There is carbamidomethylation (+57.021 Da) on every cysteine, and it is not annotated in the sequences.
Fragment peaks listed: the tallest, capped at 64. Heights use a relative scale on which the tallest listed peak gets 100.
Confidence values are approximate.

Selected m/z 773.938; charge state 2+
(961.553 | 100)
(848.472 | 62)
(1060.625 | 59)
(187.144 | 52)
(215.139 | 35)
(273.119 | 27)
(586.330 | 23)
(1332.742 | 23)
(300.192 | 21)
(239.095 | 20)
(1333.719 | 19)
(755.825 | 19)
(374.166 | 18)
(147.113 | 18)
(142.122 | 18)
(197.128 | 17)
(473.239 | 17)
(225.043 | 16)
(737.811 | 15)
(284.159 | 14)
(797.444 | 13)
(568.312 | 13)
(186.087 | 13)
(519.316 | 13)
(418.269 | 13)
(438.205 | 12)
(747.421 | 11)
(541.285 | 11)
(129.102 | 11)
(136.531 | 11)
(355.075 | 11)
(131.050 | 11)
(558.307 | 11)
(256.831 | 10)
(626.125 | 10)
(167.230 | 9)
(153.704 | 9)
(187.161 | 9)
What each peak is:
147.113 → y1 +K
418.269 → y4 +TAV
519.316 → y5 +T
747.421 → y7 +DL
848.472 → y8 +T
961.553 → y9 +I
1060.625 → y10 +V
1332.742 → y13 +SGQ
215.139 → b2 +IT
586.330 → b6
129.102 → y1-H2O
300.192 → y3-NH3
197.128 → b2-H2O
284.159 → b3-H2O
568.312 → b6-H2O
187.144 → a2
186.087 → internal-GQ
273.119 → internal-SGQ
374.166 → internal-TSGQ
Candidates: {"ITSGQVITDLTTAVK": "99%"}
Modified residues: none
Elemental formula: C67H119N17O24
Monoisotopic mass: 1545.8614 Da
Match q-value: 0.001
Protein: DNA mismatch repair protein PMS1 (PMS1, P14242)
Protein positions: 15-29
Organism: Saccharomyces cerevisiae
Residues whose order the peaks leave open: I1-T2, S3-Q5, D9-L10, T12-V14

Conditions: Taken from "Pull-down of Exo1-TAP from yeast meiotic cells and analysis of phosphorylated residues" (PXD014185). This sample is of Saccharomyces cerevisiae origin. The sample: strain: VBD2070; material: meiotic cells; genotype: ndt80 deletion, Exo1-TAP, inducible CDC5; treatment: CDC5 induction; time: 8 h 15 min in meiosis (1 h 15 min after CDC5 induction); medium: sporulation medium; extract: Exo1-TAP pull-down, excised gel band. Proteins were proteolysed with trypsin. The measurements used Q Exactive HF-X as the mass spectrometer and HCD for fragmentation.